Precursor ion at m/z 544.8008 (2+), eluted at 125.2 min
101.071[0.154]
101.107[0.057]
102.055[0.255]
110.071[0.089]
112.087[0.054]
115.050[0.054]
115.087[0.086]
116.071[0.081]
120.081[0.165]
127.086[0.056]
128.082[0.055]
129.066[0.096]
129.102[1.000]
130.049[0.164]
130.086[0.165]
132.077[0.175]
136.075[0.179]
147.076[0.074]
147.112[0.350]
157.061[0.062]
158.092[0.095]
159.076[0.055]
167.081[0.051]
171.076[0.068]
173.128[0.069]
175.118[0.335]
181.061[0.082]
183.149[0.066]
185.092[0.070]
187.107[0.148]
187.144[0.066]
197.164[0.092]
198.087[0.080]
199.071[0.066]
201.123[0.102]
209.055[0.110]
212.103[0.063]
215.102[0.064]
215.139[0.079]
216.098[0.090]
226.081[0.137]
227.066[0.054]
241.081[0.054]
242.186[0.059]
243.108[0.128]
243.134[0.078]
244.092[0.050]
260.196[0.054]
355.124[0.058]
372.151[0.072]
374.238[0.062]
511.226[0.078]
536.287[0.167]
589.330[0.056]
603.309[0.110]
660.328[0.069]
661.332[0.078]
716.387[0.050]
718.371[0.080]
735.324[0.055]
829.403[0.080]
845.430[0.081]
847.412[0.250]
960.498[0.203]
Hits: {"KLEESQNIK": "99%"}
PTMs: none; Molecular formula: C46H81N13O17; Monoisotopic mass: 1087.5873 Da; Precursor error: -0.3 ppm; Share of listed intensity explained: 41%; Cleavages seen: 7 of 8
Annotated peaks: Q immonium = 101.07, a1 = 101.11, E immonium = 102.06, y1-H2O = 129.10, y1-NH3 = 130.09, y1 = 147.11, b2 = 242.19, y2 = 260.20, y3 = 374.24, precursor-NH3++ = 536.29, y5 = 589.33, y6 = 718.37, b7 = 829.40, y7 = 847.41, y8 = 960.50

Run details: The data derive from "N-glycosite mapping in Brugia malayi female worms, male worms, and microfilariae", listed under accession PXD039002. Sampled organism(s): Brugia malayi. The study maps N-linked glycosylation sites across the proteome of the filarial parasite Brugia malayi at three host stages: adult female worms, adult male worms and microfilariae. Tryptic peptides were deglycosylated with PNGase F in 18O water, either without enrichment (total) or after Fbs1-GYR enrichment of N-glycopeptides. Each stage sample was a pooled lysate analysed in technical triplicate. Experimental condition: material: whole worms; time: adult male; treatment: PNGase F deglycosylation in 18O water; extract: total tryptic peptides (no enrichment). Enzymatic digestion was performed using trypsin. The mass spectrometer used for acquisition was Q Exactive.